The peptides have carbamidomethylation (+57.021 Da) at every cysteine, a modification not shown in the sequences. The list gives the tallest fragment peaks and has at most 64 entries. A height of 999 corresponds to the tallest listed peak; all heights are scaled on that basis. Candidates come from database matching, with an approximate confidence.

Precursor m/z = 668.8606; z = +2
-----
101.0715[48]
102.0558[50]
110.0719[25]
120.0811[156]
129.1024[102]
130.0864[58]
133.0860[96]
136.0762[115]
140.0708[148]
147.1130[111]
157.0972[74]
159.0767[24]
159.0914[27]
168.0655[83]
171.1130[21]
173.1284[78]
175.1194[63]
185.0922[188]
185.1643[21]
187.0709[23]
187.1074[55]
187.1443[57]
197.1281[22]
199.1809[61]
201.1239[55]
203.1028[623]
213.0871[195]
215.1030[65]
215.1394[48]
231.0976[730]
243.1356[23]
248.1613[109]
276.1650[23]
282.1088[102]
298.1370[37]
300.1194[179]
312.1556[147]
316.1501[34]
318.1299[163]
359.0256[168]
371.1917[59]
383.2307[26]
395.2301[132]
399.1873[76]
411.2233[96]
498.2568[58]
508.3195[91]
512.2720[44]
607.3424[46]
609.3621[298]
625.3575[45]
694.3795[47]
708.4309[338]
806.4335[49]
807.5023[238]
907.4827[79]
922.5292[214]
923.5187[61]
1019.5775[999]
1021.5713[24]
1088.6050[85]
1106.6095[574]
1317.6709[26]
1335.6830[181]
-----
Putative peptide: TESPDVVTLFTK (confidence 90%)
Precursor error: +10.8 ppm
Intensity explained: 78%
Bonds covered: 10 of 11
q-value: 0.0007
From protein: alpha-amylase (SMACR_03618, A0A8S9A1M9)
Protein's organism: Sordaria macrospora
Precursor neutral mass: 1335.707 Da
Residues whose order the peaks leave open: T1-E2
Labelled peaks: 102.0558 immonium E, 120.0811 immonium F, 129.1024 y1-H2O, 130.0864 y1-NH3, 147.1130 y1, 157.0972 internal-SP-CO, 173.1284 internal-VT-CO, 185.0922 internal-SP, 187.1074 internal-DV-CO, 187.1443 internal-TL-CO, 197.1281 internal-TL-H2O, 201.1239 internal-VT, 203.1028 a2, 213.0871 b2-H2O, 215.1030 internal-DV, 215.1394 internal-TL, 231.0976 b2, 248.1613 y2, 300.1194 b3-H2O, 312.1556 internal-PDV, 318.1299 b3, 395.2301 y3, 399.1873 internal-SPDV, 411.2233 internal-PDVV, 508.3195 y4, 512.2720 internal-PDVVT, 609.3621 y5, 625.3575 internal-PDVVTL, 708.4309 y6, 807.5023 y7, 922.5292 y8, 1019.5775 y9, 1088.6050 y10-H2O, 1106.6095 y10

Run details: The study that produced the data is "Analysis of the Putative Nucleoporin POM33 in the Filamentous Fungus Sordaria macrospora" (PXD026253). Taxon: Sordaria macrospora. Experimental condition: material: mycelium; medium: biomalt maize medium (BMM), liquid; time: 3 days growth; extract: anti-TagRFP-T pulldown, in-gel tryptic digest. Digest: trypsin. Mass spectrometer: Q Exactive HF. These are deconvoluted peaks, so an ion of higher charge, the precursor included, can appear at its 1+ m/z.